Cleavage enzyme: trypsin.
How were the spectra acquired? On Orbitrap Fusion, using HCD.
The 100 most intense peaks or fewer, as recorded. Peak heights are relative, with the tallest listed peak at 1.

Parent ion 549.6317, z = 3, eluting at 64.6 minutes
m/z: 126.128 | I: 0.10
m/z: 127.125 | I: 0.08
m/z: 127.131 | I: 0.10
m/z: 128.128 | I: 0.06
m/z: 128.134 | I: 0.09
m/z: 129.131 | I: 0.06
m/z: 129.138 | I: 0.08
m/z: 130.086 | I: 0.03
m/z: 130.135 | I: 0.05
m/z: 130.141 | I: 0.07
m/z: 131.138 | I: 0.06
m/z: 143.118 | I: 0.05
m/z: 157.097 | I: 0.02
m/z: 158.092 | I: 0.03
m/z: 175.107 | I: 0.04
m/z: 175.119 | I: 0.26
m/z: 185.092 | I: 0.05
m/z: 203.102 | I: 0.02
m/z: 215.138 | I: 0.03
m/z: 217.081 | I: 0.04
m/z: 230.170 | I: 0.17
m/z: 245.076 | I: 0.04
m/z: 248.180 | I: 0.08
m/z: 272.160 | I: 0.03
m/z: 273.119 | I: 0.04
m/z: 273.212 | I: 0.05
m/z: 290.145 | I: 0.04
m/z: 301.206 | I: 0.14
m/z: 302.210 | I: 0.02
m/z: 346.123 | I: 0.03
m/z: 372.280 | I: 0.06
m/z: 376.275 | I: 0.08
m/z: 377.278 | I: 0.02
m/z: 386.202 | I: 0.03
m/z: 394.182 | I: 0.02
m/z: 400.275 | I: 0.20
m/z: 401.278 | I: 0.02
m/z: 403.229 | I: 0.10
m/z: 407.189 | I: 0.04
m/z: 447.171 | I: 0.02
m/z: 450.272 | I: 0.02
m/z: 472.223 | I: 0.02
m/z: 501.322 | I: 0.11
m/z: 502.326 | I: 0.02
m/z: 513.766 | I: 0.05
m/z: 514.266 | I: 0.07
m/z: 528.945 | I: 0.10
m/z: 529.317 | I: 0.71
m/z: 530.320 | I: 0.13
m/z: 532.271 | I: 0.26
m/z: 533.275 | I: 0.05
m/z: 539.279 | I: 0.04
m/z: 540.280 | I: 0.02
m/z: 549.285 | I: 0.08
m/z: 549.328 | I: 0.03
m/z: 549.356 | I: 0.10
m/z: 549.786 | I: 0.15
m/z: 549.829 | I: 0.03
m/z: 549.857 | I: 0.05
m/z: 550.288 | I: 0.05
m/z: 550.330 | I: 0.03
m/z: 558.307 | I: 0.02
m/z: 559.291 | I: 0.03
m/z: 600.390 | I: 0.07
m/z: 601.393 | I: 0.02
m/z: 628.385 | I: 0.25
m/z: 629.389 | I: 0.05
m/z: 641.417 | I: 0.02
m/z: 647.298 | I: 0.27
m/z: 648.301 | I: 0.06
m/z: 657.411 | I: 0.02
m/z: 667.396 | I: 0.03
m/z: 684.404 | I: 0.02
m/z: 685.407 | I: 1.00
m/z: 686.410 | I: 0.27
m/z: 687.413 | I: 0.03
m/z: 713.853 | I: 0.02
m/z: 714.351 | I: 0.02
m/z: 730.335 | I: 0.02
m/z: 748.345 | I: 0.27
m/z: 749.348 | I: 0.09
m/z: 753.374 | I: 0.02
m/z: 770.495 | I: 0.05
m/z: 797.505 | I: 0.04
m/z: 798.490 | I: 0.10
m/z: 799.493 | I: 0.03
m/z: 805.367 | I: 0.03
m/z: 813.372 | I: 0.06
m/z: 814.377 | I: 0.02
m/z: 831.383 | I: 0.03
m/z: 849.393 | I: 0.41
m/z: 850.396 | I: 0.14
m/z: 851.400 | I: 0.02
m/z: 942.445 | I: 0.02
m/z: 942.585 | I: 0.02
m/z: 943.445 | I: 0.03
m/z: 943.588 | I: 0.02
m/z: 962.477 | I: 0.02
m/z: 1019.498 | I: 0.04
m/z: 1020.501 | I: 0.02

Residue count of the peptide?
It has 13 residues.

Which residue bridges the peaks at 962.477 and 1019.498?
It works out to 57.021, which fits glycine (G) (residue mass 57.021).

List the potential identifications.
(+229.16)-AVEVGITTDELDR (high)

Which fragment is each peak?
b5 = 685.407 | b3 = 529.317 | y7 = 849.393 | y5 = 647.298 | b5 M+1 = 686.410 | y6 = 748.345 | y1 = 175.119 | y4 = 532.271 | b4 = 628.385 | b2 = 400.275 | whole tag = 230.170 | y7 M+1 = 850.396 | b1 = 301.206 | b3 M+1 = 530.320 | a3 = 501.322 | y3 = 403.229 | b6 = 798.490 | reporter = 127.131 | reporter = 126.128 | y6 M+1 = 749.348 | reporter = 128.134 | reporter = 129.138 | reporter = 127.125 | reporter = 130.141 | a4 = 600.390 | y4-H2O = 514.266 | y5 M+1 = 648.301 | reporter = 128.128 | reporter = 131.138 | reporter = 129.131 | a2 = 372.280 | reporter = 130.135 | b4 M+1 = 629.389 | a1 = 273.212 | a6 = 770.495 | y4 M+1 = 533.275 | internal TT-H2O = 185.092 | y9 = 1019.498 | internal TD = 217.081 | internal TT-CO = 175.107 | internal DE = 245.076 | y2-NH3 = 273.119 | y2 = 290.145 | y1-NH3 = 158.092 | b6 M+1 = 799.493 | y3-NH3 = 386.202 | internal GIT = 272.160 | internal IT = 215.138 | b5 M+2 = 687.413 | internal TDE = 346.123 | y7-H2O = 831.383 | b5-H2O = 667.396 | y8 = 962.477 | internal TT = 203.102 | internal TTDE = 447.171 | a4 M+1 = 601.393 | b2 M+1 = 401.278 | a5 = 657.411 | b1 M+1 = 302.210 | internal VG = 157.097 | y6-H2O = 730.335 | y9 M+1 = 1020.501 | y7 M+2 = 851.400 | a3 M+1 = 502.326

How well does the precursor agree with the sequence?
Calculated m/z: 549.6315; error: +0.4 ppm.

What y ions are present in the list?
y1, y2, y3, y4, y5, y6, y7, y8 and y9.

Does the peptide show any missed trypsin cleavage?
Missed sites: 0.